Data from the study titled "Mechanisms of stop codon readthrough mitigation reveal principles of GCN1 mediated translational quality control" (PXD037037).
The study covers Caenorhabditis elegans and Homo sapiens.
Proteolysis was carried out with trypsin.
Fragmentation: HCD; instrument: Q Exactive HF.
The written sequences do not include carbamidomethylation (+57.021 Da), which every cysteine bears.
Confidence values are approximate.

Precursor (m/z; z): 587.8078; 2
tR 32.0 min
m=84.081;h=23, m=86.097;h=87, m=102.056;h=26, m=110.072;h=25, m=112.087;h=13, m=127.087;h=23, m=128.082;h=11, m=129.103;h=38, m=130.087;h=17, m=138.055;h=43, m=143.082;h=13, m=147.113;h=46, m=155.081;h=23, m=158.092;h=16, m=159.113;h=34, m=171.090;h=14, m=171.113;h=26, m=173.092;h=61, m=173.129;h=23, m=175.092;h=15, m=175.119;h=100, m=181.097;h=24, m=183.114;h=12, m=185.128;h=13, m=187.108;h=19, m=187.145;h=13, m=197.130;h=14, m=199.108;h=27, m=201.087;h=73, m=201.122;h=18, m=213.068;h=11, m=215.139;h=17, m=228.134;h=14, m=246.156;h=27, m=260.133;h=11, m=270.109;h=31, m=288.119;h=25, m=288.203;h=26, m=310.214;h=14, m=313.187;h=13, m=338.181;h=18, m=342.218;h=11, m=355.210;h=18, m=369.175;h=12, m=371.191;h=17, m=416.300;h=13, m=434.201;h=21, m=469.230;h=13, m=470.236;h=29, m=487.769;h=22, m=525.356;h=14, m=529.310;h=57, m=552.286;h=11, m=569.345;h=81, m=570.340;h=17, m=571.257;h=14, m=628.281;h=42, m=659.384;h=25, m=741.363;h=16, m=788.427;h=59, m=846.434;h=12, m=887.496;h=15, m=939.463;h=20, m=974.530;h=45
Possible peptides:
1) AESVENELRK - 0.99
Mods: none | Chemical formula: C48H83N15O19 | Calculated mass: 1173.5990 Da | Matched intensity: 38% | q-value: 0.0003 | From protein: Rootletin-like coiled-coil domain-containing protein (lfi-1, A0A5E4LWV7) | Residues: 1950-1959 | Protein's organism: Caenorhabditis elegans
Fragment annotation: y1 147.113; y3 416.300; y5 659.384; y6 788.427; y7 887.496; y8 974.530; y8++ 487.769; y9++ 552.286; b2 201.087; b3 288.119; y1-H2O 129.103; y1-NH3 130.087; b3-H2O 270.109; b4-H2O 369.175; a2 173.092; imm(K-NH3) 84.081; imm(L/I) 86.097; imm(E) 102.056; imm(R-NH3) 112.087